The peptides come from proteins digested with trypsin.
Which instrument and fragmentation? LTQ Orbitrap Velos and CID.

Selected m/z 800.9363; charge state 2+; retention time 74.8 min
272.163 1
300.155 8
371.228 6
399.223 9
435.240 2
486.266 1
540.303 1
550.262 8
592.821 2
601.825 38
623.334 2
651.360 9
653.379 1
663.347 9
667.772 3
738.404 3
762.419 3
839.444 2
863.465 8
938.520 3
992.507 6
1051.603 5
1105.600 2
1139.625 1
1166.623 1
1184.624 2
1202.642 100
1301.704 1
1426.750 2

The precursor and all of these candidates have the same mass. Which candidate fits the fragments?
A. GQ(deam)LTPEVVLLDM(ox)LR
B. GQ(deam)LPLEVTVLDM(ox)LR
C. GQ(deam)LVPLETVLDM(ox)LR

Candidate C. Compare the matched b and y ions: 10 for A, 14 for B and 19 for C.

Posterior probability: 95%
Marked peaks:
* 272.16 = a3
* 300.16 = b3
* 371.23 = a4
* 399.22 = b4
* 435.24 = y3
* 486.27 = y4-CH4SO
* 540.30 = internal-PLETV
* 550.26 = y4
* 592.82 = y10-H2O²⁺
* 601.83 = y10²⁺
* 651.36 = y11²⁺
* 663.35 = y5
* 738.40 = b7
* 762.42 = y6
* 839.44 = b8
* 863.47 = y7
* 938.52 = b9
* 992.51 = y8
* 1051.60 = b10
* 1105.60 = y9
* 1166.62 = b11
* 1184.62 = y10-H2O
* 1202.64 = y10
* 1301.70 = y11
* 1426.75 = b13